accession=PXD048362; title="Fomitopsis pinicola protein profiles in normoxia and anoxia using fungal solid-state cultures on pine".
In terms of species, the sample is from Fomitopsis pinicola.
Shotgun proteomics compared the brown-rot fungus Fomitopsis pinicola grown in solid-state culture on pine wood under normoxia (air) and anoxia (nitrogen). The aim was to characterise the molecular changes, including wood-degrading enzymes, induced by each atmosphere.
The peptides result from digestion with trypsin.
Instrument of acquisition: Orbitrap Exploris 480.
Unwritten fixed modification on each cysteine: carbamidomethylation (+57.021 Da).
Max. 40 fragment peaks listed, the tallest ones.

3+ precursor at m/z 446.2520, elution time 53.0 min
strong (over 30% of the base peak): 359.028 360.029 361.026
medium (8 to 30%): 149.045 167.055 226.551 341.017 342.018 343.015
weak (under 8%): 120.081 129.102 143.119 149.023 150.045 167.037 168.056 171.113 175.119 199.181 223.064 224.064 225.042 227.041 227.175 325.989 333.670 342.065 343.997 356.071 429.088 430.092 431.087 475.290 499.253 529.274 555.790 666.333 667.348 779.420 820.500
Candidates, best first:
#1 LILSMIHGPAER (highly likely)
Modifications: none; Elemental formula: C59H101N17O16S; Calculated monoisotopic mass: 1335.7333 Da; Precursor error: +0.7 ppm; Intensity explained: 7%; Cleavages seen: 6 of 11; Precursor neutral mass: 1335.734 Da; Residues the ladder does not order: S4-M5, G8-E11
Peak assignments:
* 175.119 = y1
* 199.181 = a2
* 227.175 = b2
* 333.670 = y6++
* 499.253 = y9++
* 529.274 = y5
* 555.790 = y10++
* 666.333 = y6
* 779.420 = y7